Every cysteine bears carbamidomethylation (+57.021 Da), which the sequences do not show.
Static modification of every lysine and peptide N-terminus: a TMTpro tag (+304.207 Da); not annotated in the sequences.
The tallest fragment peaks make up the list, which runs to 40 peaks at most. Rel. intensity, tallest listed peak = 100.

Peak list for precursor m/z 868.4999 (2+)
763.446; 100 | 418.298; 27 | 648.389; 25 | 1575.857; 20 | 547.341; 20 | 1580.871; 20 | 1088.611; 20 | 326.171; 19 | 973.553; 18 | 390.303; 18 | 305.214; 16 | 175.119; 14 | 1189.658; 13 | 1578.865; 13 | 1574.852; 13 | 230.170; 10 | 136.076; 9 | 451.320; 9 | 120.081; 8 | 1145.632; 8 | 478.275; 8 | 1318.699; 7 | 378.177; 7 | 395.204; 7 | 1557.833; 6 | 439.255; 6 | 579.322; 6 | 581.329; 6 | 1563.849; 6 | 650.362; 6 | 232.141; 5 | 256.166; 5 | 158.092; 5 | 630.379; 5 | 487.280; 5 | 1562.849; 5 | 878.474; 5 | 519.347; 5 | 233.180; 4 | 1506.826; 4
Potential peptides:
* LETPLDLAALYGR [99%]
Calculated monoisotopic mass: 1734.9841 Da | Neutral mass: 1734.985 Da | Order not shown by the fragments: P4-L5, A9-L10
Ions assigned: 175.119 -> y1, 232.141 -> y2, 395.204 -> y3, 579.322 -> y5, 650.362 -> y6, 763.446 -> y7, 878.474 -> y8, 1088.611 -> y10, 1189.658 -> y11, 1318.699 -> y12, 418.298 -> b1, 547.341 -> b2, 648.389 -> b3, 973.553 -> b6, 158.092 -> y1-NH3, 378.177 -> y3-NH3, 487.280 -> y9-H2O^2, 630.379 -> b3-H2O, 390.303 -> a1, 519.347 -> a2, 256.166 -> int. LAA, 326.171 -> int. PLD, 439.255 -> int. PLDL, 581.329 -> int. PLDLAA, 136.076 -> immonium Y, 305.214 -> cleaved tag

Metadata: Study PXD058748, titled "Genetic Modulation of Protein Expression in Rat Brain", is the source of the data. The sample was sourced from Rattus norvegicus. Conditions of this sample: material: whole brain. Protease for the digest: trypsin. Spectra were recorded on Orbitrap Fusion using HCD fragmentation.